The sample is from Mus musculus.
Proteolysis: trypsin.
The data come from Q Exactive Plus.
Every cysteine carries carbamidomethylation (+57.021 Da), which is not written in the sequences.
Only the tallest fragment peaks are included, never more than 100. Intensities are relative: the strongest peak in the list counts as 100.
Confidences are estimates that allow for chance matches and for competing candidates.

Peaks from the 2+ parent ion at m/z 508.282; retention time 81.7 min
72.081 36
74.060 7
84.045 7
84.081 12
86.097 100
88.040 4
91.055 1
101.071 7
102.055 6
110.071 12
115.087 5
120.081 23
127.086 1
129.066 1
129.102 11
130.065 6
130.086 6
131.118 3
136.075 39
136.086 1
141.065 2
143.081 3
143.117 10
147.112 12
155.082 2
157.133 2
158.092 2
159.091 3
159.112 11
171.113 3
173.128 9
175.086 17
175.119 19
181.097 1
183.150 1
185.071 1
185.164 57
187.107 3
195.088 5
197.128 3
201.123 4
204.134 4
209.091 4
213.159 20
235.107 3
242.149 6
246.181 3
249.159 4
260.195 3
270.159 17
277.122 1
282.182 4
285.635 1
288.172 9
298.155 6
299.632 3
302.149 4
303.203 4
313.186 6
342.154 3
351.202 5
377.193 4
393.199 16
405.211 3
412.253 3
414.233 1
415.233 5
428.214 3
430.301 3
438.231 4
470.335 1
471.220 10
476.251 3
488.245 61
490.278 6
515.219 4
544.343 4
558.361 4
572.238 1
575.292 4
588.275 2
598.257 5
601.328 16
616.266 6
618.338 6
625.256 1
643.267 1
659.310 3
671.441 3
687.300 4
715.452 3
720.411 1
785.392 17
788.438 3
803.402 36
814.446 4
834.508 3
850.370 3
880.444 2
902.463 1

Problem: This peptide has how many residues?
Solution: 8 amino acid residues.

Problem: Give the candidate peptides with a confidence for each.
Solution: LVW[Oxidation]IPSER
How sure: high

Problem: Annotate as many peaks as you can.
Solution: {"86.097": "Imm-L/I", "488.245": "y_4+", "185.164": "a_2+", "72.081": "Imm-V", "803.402": "y_6+", "213.159": "b_2+", "175.119": "y_1+", "785.392": "y_6-H2O+", "601.328": "y_5+", "393.199": "y_6-H2O++", "471.220": "y_4-NH3+", "84.045": "Imm-E-H2O", "102.055": "Imm-E", "415.233": "b_3+", "302.149": "int VW[Oxidation]", "159.091": "Imm-W", "158.092": "y_1-NH3+", "902.463": "y_7+"}

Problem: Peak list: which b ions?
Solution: b2 and b3.